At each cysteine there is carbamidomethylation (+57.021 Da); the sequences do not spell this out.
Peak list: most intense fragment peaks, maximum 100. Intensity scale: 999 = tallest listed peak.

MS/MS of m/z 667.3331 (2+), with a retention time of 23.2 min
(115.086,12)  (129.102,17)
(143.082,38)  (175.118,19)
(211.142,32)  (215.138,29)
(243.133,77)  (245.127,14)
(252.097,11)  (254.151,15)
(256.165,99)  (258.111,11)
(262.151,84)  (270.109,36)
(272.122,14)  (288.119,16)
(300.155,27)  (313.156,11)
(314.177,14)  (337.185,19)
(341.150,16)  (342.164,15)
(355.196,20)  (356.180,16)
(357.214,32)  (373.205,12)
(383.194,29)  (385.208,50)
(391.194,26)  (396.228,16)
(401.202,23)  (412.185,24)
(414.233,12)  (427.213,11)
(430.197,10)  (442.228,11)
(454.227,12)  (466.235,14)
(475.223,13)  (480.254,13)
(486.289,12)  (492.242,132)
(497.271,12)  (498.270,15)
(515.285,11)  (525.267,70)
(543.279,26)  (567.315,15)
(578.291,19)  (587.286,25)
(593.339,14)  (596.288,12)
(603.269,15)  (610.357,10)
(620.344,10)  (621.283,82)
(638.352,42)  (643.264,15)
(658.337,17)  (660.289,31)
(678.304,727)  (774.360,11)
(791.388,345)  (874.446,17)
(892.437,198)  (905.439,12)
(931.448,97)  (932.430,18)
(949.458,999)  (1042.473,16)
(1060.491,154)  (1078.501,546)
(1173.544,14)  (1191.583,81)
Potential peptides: {"AALEGTLGETESR": "99%"}
Modified residues: none; Calculated monoisotopic mass: 1332.6521 Da; Cleavages seen: 11 of 12; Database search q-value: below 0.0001; Neutral mass: 1332.652 Da; Order taken from the database: none
Matched peaks: a2 = 115.086, b2 = 143.082, y1 = 175.118, int. TL = 215.138, int. LE = 243.133, y2-NH3 = 245.127, b3 = 256.165, y2 = 262.151, int. EGT-H2O = 270.109, int. EGT = 288.119, int. LEG = 300.155, a4 = 357.214, b4 = 385.208, y3 = 391.194, int. LEGT = 401.202, a5 = 414.233, b5 = 442.228, y4 = 492.242, a6 = 515.285, b6-H2O = 525.267, b6 = 543.279, y11-H2O++ = 587.286, y5-H2O = 603.269, y5 = 621.283, b7-H2O = 638.352, y6-H2O = 660.289, y6 = 678.304, y7-NH3 = 774.360, y7 = 791.388, y8 = 892.437, y9-H2O = 931.448, y9-NH3 = 932.430, y9 = 949.458, y10-H2O = 1060.491, y10 = 1078.501, y11 = 1191.583

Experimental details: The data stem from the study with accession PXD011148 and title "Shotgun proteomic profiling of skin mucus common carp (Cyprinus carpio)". Source organism: Cyprinus carpio. Recorded for this sample: material: skin mucus; treatment: Ichthyophthirius multifiliis exposure by cohabitation; time: 1 day post-exposure; group: exposed 1 day. Cleavage enzyme: trypsin. The experiment used TripleTOF 5600 as its mass spectrometer.